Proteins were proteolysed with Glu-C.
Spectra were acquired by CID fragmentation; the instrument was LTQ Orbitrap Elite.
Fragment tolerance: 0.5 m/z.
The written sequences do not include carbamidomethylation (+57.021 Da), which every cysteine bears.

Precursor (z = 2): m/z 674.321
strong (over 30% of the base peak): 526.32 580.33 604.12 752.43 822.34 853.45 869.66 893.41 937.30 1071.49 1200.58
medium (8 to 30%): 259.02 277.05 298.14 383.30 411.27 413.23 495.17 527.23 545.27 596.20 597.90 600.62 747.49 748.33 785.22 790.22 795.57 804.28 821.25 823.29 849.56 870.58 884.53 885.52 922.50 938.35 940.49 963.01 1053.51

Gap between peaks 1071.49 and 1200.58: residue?
The interval measures 129.09 and matches glutamate (E), residue mass 129.04.

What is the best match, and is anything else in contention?
IALIDPETSMEE
ID confidence: very high, 99%

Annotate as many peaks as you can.
259.02 is y(2)-H2O, 277.05 is y(2), 298.14 is b(3), 383.30 is a(4), 411.27 is b(4), 495.17 is y(4), 526.32 is b(5), 527.23 is b(5) iso1, 596.20 is y(5), 752.43 is b(7), 804.28 is y(7)-H2O, 822.34 is y(7), 823.29 is y(7) iso1, 853.45 is b(8), 922.50 is b(9)-H2O, 937.30 is y(8), 938.35 is y(8) iso1, 940.49 is b(9), 1053.51 is b(10)-H2O, 1071.49 is b(10), 1200.58 is b(11)

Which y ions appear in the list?
y2, y4, y5, y7 and y8.

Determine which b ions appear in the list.
b3, b4, b5, b7, b8, b9, b10 and b11.

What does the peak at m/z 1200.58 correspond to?
Peak at m/z 1200.58, assigned b(11): the first 11 residues (IALIDPETSME), charge 1+.

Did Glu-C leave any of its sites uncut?
2 found, after E7 and E11.